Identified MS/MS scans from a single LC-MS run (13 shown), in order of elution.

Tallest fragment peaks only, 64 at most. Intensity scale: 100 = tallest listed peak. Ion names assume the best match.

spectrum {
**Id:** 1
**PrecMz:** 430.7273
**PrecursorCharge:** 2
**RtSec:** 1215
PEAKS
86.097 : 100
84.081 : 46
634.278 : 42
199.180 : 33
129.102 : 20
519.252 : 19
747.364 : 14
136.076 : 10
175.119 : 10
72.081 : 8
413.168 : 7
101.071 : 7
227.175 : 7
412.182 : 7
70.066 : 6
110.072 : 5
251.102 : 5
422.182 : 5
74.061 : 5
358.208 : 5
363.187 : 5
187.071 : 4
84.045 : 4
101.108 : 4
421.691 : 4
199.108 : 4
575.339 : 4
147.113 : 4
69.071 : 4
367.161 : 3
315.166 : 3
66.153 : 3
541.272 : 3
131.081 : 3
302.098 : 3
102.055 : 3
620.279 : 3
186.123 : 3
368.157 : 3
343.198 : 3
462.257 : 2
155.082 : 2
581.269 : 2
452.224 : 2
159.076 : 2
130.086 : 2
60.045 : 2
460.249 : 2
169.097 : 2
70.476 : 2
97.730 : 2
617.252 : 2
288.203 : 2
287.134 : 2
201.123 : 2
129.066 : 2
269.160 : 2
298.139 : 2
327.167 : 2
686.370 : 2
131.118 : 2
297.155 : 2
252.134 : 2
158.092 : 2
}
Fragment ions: y1 175.119, y4 519.252, y5 634.278, y6 747.364, b2 227.175, y1-NH3 158.092, y2-NH3 287.134, y5-NH3 617.252, a2 199.180, immonium S 60.045, immonium E-H2O 84.045, immonium L/I 86.097, immonium Q 101.071, immonium E 102.055
Candidate peptides:
#1 ILDSQER [firm, 98%]
Share of listed intensity explained: 52%; Bond coverage: 4 of 6; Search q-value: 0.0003; Neutral mass: 859.440 Da; Residues whose order the peaks leave open: S4-E6

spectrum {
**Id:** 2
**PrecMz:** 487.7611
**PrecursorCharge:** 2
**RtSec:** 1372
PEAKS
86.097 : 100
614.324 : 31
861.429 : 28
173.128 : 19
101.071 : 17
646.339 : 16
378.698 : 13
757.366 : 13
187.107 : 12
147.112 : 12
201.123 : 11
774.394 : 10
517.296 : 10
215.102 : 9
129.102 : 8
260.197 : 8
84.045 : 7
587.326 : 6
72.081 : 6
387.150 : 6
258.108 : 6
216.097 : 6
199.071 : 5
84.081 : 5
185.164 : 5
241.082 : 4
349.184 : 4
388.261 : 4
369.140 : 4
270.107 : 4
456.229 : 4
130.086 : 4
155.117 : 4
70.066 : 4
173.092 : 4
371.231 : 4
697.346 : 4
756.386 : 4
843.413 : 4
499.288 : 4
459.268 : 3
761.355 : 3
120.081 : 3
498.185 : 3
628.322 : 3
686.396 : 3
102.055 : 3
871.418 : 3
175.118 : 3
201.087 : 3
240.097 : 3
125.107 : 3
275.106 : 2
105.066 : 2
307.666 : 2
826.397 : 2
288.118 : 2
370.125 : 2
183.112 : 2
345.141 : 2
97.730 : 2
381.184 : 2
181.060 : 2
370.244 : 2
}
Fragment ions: y1 147.112, y2 260.197, y4 517.296, y5 646.339, y6 774.394, y7 861.429, b2 201.123, y1-H2O 129.102, y1-NH3 130.086, y3-H2O 370.244, y3-NH3 371.231, y4-H2O 499.288, y5-H2O 628.322, y6-H2O 756.386, y6-NH3 757.366, y6-H2O++ 378.698, y7-H2O 843.413, b2-H2O 183.112, a2 173.128, int(SQ) 216.097, int(QE-H2O) 240.097, int(QE) 258.108, int(SQE) 345.141, int(QEE-H2O) 369.140, int(QEE) 387.150, immonium E-H2O 84.045, immonium K-NH3 84.081, immonium L/I 86.097, immonium Q 101.071, immonium E 102.055
Candidate peptides:
#1 LSQEEQLK [firm, 99%]
Share of listed intensity explained: 68%; Bond coverage: 6 of 7; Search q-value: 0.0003; Protein match: PH and SEC7 domain-containing protein 3 (Psd3, Q2PFD7); Organism: Mus musculus; Neutral mass: 973.508 Da; Residues whose order the peaks leave open: E5-Q6

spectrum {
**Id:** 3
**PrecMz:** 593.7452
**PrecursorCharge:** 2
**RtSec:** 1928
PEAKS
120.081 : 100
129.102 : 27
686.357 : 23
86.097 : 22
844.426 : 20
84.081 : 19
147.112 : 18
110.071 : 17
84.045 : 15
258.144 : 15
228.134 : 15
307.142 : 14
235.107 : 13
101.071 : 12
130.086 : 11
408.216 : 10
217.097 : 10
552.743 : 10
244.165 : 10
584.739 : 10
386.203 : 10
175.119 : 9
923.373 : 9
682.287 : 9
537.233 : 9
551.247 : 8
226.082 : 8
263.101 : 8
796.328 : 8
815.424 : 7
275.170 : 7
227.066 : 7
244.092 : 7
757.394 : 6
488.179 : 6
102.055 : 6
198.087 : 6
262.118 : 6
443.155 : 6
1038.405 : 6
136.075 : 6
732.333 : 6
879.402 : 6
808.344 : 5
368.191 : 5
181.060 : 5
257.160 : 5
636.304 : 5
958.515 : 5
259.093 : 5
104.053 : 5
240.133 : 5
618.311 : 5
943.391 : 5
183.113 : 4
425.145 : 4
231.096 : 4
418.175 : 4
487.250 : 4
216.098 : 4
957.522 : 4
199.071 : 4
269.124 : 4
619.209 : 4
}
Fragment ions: y1 147.112, y2 275.170, y4 551.247, y5 682.287, y6 796.328, y7 943.391, b2 244.092, y1-H2O 129.102, y1-NH3 130.086, y2-H2O 257.160, y2-NH3 258.144, y3-H2O 386.203, y4-CH4SO 487.250, y6-CH4SO 732.333, y7-CH4SO 879.402, b2-H2O 226.082, b2-NH3 227.066, b4-NH3 488.179, b5-NH3 619.209, a1 101.071, a2 216.098, precursor-H2O++ 584.739, immonium E-H2O 84.045, immonium K-NH3 84.081, immonium E 102.055, immonium M 104.053, immonium F 120.081
Candidate peptides:
#1 QDFNMM[Oxidation]EQK [good, 95%]
Share of listed intensity explained: 52%; Bond coverage: 6 of 8; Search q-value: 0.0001; Protein match: Alpha-adducin (Add1, Q9QYC0); Organism: Mus musculus; Neutral mass: 1185.476 Da; Residues whose order the peaks leave open: Q1-D2, M6-E7
Looks chimeric with: AGVISAPQSQAR, 2+, precursor 592.82. Ions: y1 175.119, b3 228.134, y6 686.357, y7 757.394, y8 844.426

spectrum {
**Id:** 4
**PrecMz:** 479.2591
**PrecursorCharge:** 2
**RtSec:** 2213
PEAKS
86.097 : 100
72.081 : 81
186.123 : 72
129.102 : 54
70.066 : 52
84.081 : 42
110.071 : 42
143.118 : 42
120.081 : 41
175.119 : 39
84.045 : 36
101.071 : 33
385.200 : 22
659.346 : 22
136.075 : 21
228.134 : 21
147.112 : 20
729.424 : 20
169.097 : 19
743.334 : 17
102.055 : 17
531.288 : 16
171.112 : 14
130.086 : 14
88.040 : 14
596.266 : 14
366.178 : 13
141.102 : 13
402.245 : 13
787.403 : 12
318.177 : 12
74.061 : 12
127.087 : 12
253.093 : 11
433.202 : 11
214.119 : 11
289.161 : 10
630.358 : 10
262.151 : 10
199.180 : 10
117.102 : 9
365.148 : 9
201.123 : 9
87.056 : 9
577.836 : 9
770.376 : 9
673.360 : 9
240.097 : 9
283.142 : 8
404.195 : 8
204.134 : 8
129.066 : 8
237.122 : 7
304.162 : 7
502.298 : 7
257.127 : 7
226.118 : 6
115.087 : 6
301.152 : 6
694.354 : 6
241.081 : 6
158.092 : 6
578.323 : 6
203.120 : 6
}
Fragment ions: y1 175.119, y2 289.161, y3 402.245, y4 531.288, y5 659.346, y6 787.403, b2 171.112, y1-NH3 158.092, y6-NH3 770.376, y6-H2O++ 385.200, a2 143.118, immonium E-H2O 84.045, immonium L/I 86.097, immonium N 87.056, immonium Q 101.071, immonium E 102.055
Candidate peptides:
#1 GLQQELNR [firm, 99%]
Share of listed intensity explained: 33%; Bond coverage: 6 of 7; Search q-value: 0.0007; Protein match: Phospholipase DDHD1 (Ddhd1, Q80YA3); Organism: Mus musculus; Neutral mass: 956.504 Da; Residues whose order the peaks leave open: G1-L2

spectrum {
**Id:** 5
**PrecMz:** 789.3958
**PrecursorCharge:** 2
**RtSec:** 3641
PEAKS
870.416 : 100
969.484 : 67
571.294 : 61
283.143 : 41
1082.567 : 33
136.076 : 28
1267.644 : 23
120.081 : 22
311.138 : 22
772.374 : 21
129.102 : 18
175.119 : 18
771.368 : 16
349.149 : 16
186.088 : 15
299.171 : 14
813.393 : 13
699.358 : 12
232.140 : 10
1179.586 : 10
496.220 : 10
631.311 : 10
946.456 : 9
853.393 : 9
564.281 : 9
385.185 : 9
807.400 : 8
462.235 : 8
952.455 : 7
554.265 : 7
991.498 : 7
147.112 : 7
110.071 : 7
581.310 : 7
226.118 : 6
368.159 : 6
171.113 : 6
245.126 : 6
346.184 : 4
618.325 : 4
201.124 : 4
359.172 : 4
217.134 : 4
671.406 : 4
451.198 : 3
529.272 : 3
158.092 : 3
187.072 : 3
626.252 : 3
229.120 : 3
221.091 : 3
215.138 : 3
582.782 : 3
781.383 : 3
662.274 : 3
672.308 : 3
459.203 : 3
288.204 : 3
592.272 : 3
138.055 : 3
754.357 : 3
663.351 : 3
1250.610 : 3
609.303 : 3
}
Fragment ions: y1 175.119, y2 232.140, y3 346.184, y5 571.294, y6 699.358, y7 813.393, y8 870.416, y9 969.484, y10 1082.567, y12 1267.644, b2 311.138, b3 368.159, b4 496.220, b5 609.303, y1-NH3 158.092, y5-NH3 554.265, y8-NH3 853.393, y9-NH3 952.455, y12-NH3 1250.610, b5-NH3 592.272, a2 283.143, a5 581.310, int(GQ) 186.088, int(YG) 221.091, int(QP) 226.118, int(GQL) 299.171, int(YGQ) 349.149, int(YGQL) 462.235, immonium F 120.081, immonium Y 136.076
Candidate peptides:
#1 FYGQLVGNQPQNGR [firm, 99%]
Share of listed intensity explained: 74%; Bond coverage: 11 of 13; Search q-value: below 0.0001; Protein match: Probable E3 ubiquitin-protein ligase DTX3 (Dtx3, Q80V91); Organism: Mus musculus; Neutral mass: 1576.777 Da; Residues whose order the peaks leave open: F1-Y2, P10-Q11

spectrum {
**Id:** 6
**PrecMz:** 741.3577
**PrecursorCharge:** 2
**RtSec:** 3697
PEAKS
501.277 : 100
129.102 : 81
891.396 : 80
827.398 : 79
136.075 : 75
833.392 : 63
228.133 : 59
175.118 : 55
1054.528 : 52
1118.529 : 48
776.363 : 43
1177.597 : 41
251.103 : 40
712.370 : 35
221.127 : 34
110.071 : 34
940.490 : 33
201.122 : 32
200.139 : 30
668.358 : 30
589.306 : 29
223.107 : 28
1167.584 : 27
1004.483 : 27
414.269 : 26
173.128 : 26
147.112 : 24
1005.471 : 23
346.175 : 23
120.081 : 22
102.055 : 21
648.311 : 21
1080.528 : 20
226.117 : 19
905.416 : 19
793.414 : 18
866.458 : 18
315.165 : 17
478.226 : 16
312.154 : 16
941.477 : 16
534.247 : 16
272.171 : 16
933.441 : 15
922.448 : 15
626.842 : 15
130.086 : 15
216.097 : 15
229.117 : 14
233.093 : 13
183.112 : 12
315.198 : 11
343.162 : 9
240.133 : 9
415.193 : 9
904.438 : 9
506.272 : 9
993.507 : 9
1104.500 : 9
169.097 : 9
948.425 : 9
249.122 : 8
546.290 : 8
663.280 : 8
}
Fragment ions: y1 175.118, y4 501.277, y5 648.311, y6 776.363, y7 891.396, y8 1004.483, y9 1118.529, b2 251.103, b4 478.226, y6-CH4SO 712.370, y7-CH4SO 827.398, y9-CH4SO 1054.528, b2-H2O 233.093, b3-H2O 346.175, a2 223.107, int(SIN) 315.165, int(NID) 343.162, immonium Y 136.075
Candidate peptides:
#1 YSINIDQM[Oxidation]PQTR [firm, 99%]
Share of listed intensity explained: 43%; Bond coverage: 8 of 11; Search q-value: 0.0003; Protein match: Adhesion G protein-coupled receptor B1 (Adgrb1, Q3UHD1); Organism: Mus musculus; Neutral mass: 1480.701 Da; Residues whose order the peaks leave open: Y1-S2, P9-T11

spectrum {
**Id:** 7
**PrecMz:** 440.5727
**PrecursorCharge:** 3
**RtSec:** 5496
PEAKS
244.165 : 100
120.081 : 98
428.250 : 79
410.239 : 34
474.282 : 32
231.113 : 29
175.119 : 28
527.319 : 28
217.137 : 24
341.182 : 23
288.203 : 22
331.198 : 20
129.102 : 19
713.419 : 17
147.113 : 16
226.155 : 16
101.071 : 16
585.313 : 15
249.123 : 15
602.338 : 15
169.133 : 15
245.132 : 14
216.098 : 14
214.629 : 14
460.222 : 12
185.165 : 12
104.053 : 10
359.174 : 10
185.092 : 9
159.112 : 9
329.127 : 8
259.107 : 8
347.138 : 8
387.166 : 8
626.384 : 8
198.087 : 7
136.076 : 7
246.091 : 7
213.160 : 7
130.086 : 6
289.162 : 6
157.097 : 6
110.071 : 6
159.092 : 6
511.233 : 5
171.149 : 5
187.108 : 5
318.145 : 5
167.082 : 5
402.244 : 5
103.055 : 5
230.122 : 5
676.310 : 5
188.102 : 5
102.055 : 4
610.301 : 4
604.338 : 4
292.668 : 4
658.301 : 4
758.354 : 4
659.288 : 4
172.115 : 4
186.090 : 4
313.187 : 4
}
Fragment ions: y1 147.113, y2 244.165, y3 331.198, y4 428.250, y4++ 214.629, y5 527.319, y6 626.384, y7 713.419, b2 245.132, b3 359.174, b4 460.222, y1-H2O 129.102, y1-NH3 130.086, y2-H2O 226.155, y3-H2O 313.187, y3-H2O++ 157.097, y4-H2O 410.239, b6-H2O 676.310, a2 217.137, int(SV-CO) 159.112, int(PS-H2O) 167.082, int(PS) 185.092, int(SV) 187.108, int(NT-CO) 188.102, int(NT-H2O) 198.087, int(NT) 216.098, int(TF-H2O) 231.113, int(MN) 246.091, int(TF) 249.123, int(MNT-H2O) 329.127, int(MNT) 347.138, immonium M 104.053, immonium F 120.081
Candidate peptides:
#1 IMNTFSVVPSPK [firm, 99%]
Share of listed intensity explained: 69%; Bond coverage: 10 of 11; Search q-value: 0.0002; Neutral mass: 1318.696 Da; Residues whose order the peaks leave open: I1-M2

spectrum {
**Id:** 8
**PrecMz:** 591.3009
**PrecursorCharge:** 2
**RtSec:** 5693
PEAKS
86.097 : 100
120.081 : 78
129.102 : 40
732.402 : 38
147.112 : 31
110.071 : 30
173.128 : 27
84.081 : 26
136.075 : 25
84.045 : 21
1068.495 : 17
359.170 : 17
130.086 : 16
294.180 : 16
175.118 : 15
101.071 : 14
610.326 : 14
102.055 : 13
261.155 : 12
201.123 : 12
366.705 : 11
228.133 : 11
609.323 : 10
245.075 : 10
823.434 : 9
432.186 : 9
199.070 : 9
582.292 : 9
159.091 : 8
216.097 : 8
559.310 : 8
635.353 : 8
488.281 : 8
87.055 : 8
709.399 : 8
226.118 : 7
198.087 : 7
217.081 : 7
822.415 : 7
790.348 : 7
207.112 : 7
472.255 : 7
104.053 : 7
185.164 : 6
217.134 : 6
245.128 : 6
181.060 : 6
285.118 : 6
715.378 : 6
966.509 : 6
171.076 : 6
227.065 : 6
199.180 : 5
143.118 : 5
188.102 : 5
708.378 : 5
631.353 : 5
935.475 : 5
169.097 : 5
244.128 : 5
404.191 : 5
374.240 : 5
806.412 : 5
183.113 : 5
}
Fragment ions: y1 147.112, y2 261.155, y3 374.240, y4 488.281, y5 635.353, y6 732.402, y6++ 366.705, y8 966.509, b2 216.097, y1-H2O 129.102, y1-NH3 130.086, y2-NH3 244.128, y6-NH3 715.378, b2-H2O 198.087, b2-NH3 199.070, b3-H2O 285.118, b4-H2O 432.186, b7-H2O 790.348, a1 101.071, a2 188.102, precursor-H2O++ 582.292, int(FP-CO) 217.134, int(NL) 228.133, int(FP) 245.128, int(PFN) 359.170, int(PFNL) 472.255, immonium Q-NH3 84.045, immonium K-NH3 84.081, immonium L/I 86.097, immonium N 87.055, immonium F 120.081
Candidate peptides:
#1 QSSFPFNLNK [firm, 99%]
Share of listed intensity explained: 62%; Bond coverage: 7 of 9; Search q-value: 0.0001; Protein match: Serine/threonine-protein phosphatase 2A 56 kDa regulatory subunit (Ppp2r5d, Q7TNL5); Organism: Mus musculus; Neutral mass: 1180.587 Da; Residues whose order the peaks leave open: Q1-S2, S3-F4

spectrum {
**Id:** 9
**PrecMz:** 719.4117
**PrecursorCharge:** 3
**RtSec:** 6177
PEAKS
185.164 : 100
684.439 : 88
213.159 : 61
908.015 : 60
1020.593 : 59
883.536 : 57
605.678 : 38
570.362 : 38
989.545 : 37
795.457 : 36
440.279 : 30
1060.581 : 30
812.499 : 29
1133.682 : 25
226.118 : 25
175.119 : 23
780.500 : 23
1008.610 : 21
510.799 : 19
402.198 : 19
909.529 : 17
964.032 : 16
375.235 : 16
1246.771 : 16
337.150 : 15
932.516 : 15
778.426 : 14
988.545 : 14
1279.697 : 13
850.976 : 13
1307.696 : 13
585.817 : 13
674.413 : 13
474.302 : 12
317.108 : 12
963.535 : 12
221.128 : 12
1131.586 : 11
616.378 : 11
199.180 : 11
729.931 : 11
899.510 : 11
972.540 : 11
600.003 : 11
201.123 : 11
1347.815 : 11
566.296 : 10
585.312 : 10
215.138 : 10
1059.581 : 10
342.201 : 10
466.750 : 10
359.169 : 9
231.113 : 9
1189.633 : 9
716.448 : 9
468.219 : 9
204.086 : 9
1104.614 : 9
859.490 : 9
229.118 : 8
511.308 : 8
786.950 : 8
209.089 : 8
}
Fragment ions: y1 175.119, y3 375.235, y4 474.302, y6 684.439, y7 812.499, y8 883.536, y9 1020.593, y9++ 510.799, y10 1133.682, y11 1246.771, y12 1347.815, y12++ 674.413, y14++ 795.457, y15++ 859.490, y16++ 908.015, y16+++ 605.678, y17++ 972.540, b2 213.159, b3 342.201, y5-NH3 570.362, y13-NH3++ 729.931, y14-NH3++ 786.950, y15-NH3++ 850.976, y16-NH3++ 899.510, y17-H2O++ 963.535, y17-NH3++ 964.032, a2 185.164, int(SI) 201.123, int(TL) 215.138, int(PQ) 226.118, int(VE) 229.118, int(PQNQ) 468.219
Candidate peptides:
#1 LVEPQNQTLLHAQPIVSIR [firm, 99%]
Share of listed intensity explained: 66%; Bond coverage: 14 of 18; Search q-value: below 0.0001; Protein match: Amyloid beta precursor protein binding family B member 1 (Apbb1, Q9QXJ1); Organism: Mus musculus; Neutral mass: 2155.213 Da; Residues whose order the peaks leave open: L1-V2, N6-Q7, P14-I15, S17-I18

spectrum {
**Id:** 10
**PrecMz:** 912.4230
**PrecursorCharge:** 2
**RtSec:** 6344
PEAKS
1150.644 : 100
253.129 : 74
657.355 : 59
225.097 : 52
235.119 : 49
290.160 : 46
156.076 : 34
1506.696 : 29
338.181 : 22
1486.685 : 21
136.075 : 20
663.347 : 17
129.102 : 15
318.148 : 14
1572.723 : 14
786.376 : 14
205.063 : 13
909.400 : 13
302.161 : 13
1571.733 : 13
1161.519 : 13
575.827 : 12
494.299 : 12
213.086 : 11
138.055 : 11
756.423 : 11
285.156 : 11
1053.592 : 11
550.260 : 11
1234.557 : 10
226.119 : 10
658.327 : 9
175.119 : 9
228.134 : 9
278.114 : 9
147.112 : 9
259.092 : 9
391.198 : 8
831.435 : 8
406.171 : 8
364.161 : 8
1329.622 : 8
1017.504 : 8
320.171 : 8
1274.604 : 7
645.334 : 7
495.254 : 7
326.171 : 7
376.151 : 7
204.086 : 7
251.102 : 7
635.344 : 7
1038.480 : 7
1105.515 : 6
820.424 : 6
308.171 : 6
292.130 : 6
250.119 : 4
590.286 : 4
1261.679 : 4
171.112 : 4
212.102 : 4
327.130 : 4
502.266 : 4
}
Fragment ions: y1 175.119, y5 590.286, y7 831.435, y8 1017.504, y12 1506.696, b2 205.063, b3 318.148, b10 1234.557, immonium Y 136.075
Candidate peptides:
#1 M[Oxidation]GLPDNYWQLSDVNR [good, 90%]
Share of listed intensity explained: 12%; Bond coverage: 6 of 14; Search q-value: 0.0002; Protein match: Phosphatidylinositol-3-phosphate phosphatase MTMR7 (Mtmr7, Q9Z2C9); Organism: Mus musculus; Neutral mass: 1822.831 Da; Residues whose order the peaks leave open: M1-G2, P4-Y7, Q9-L10, S11-N14

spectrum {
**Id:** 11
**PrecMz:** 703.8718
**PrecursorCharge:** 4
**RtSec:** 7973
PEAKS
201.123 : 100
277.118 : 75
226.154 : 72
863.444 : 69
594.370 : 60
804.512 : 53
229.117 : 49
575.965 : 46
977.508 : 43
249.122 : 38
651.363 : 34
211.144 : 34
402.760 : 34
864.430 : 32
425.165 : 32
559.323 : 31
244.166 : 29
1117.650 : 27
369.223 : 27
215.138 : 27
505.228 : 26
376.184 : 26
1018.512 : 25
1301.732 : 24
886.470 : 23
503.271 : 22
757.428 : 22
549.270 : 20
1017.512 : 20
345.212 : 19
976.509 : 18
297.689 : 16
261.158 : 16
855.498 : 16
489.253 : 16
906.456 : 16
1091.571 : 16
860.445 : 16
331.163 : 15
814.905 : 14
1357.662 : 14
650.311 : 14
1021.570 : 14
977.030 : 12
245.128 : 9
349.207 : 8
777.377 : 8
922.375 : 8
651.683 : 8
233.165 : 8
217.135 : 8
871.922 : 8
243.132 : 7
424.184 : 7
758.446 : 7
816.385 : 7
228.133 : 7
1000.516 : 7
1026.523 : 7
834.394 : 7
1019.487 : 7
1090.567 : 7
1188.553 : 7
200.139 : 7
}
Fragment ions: y3 369.223, y5 594.370, y5++ 297.689, y7 804.512, y7++ 402.760, y10 1117.650, y10++ 559.323, y12 1301.732, y12++ 651.363, y15++ 814.905, y16++ 863.444, y16+++ 575.965, b2 229.117, b3 376.184, b4 505.228, a2 201.123, int(PL) 211.144, int(FP-CO) 217.135, int(PK) 226.154, int(IF-CO) 233.165, int(FP) 245.128, int(FE-CO) 249.122, int(IF) 261.158, int(FE) 277.118, int(FEF) 424.184, int(PPDD) 425.165, int(PKPPDD) 650.311
Candidate peptides:
#1 DIFEFPLPKPPDDPSPSEPLPKPPR [good, 90%]
Share of listed intensity explained: 63%; Bond coverage: 10 of 24; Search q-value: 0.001; Protein match: Ankyrin repeat domain 34A (Ankrd34a, B2RW11); Organism: Mus musculus; Neutral mass: 2811.458 Da; Residues whose order the peaks leave open: D1-I2, F5-K9, P11-D13, P14-S15, P16-E18, P19-L20, P21-K22, P23-R25

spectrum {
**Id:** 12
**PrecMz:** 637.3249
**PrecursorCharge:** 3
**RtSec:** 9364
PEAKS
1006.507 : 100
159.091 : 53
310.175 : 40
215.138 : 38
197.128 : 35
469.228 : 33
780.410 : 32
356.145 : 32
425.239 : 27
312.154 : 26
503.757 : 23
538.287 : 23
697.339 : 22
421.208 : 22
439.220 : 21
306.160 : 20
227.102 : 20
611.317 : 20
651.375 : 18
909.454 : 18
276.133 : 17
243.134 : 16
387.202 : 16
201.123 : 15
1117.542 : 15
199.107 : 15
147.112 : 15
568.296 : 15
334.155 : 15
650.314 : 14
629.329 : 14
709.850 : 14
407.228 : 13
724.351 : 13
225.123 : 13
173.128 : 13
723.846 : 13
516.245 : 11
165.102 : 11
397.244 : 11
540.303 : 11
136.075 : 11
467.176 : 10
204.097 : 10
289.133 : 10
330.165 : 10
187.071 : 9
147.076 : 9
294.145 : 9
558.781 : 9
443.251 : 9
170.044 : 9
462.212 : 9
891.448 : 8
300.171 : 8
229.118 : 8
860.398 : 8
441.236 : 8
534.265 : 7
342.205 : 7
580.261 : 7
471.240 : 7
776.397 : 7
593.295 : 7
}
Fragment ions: y1 147.112, y2 310.175, y3 439.220, y4 538.287, y5 651.375, y6 780.410, y7 909.454, y8 1006.507, y8++ 503.757, b2 243.134, b3 330.165, b4 443.251, b5 629.329, b6 776.397, y2-NH3++ 147.076, y3-H2O 421.208, y7-H2O 891.448, y9-NH3 1117.542, y9-H2O++ 558.781, b2-H2O 225.123, b3-H2O 312.154, b4-H2O 425.239, b5-H2O 611.317, a2 215.138, int(IS-CO) 173.128, int(PE-CO) 199.107, int(IS) 201.123, int(PE) 227.102, int(VE) 229.118, int(FQ) 276.133, int(LW) 300.171, int(WF-CO) 306.160, int(WF) 334.155, int(PEE) 356.145, int(SLW) 387.202, int(WFQ) 462.212, int(PEEL) 469.228, int(EELV) 471.240, int(PEELV) 568.296, int(PEELVE) 697.339, immonium Y 136.075, immonium W 159.091
Candidate peptides:
#1 EISLWFQPEELVEYK [firm, 99%]
Share of listed intensity explained: 78%; Bond coverage: 13 of 14; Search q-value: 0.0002; Protein match: Nucleoside diphosphate kinase A (Nme1, P15532); Organism: Mus musculus; Neutral mass: 1908.953 Da; Residues whose order the peaks leave open: E1-I2

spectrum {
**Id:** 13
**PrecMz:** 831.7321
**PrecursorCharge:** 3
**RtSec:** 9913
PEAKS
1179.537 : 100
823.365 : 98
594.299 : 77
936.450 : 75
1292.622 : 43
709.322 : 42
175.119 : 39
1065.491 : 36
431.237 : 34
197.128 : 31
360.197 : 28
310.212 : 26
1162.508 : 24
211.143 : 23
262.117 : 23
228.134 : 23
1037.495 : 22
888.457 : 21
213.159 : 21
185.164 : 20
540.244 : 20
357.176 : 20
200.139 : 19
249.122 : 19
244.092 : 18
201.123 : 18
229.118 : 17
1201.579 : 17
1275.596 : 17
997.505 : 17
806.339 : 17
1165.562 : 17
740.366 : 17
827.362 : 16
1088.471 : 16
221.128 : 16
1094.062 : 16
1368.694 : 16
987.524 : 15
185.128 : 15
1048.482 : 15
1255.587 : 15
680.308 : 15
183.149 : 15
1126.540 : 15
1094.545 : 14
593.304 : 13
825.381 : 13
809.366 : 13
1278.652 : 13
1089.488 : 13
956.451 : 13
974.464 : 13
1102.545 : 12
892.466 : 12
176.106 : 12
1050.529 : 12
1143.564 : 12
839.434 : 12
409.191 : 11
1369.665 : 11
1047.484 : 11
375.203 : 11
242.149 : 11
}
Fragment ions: y1 175.119, y3 360.197, y4 431.237, y5 594.299, y6 709.322, y7 823.365, y8 936.450, y9 1065.491, y10 1179.537, y11 1292.622, b2 249.122, b6 680.308, b7 827.362, b9 1088.471, b10 1201.579, y7-NH3 806.339, y9-H2O 1047.484, y10-NH3 1162.508, y11-NH3 1275.596, b7-H2O 809.366, a2 221.128, int(IA) 185.128, int(NI-CO) 200.139, int(NI) 228.134, int(NE) 244.092, int(FN) 262.117, int(LNE) 357.176, int(FNI) 375.203
Candidate peptides:
#1 FTSC[Carbamidomethyl]IAFFNILNELNDYAGQR [firm, 99%]
Share of listed intensity explained: 61%; Bond coverage: 14 of 20; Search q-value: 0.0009; Protein match: Formin-binding protein 1-like (Fnbp1l, Q8K012); Organism: Mus musculus; Neutral mass: 2492.174 Da; Residues whose order the peaks leave open: F1-T2, S3-A6, F8-N9, G19-Q20

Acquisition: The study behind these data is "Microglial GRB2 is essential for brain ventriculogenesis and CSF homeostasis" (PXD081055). Species of origin: Mus musculus. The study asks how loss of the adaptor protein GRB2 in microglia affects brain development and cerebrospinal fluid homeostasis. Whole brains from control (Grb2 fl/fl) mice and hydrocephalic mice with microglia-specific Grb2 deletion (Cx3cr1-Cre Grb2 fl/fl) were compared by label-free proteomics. Conditions of this sample: material: whole brain; genotype: wild type (Grb2 fl/fl control). Proteins were proteolysed with trypsin. Recorded with HCD fragmentation (instrument: Q Exactive Plus).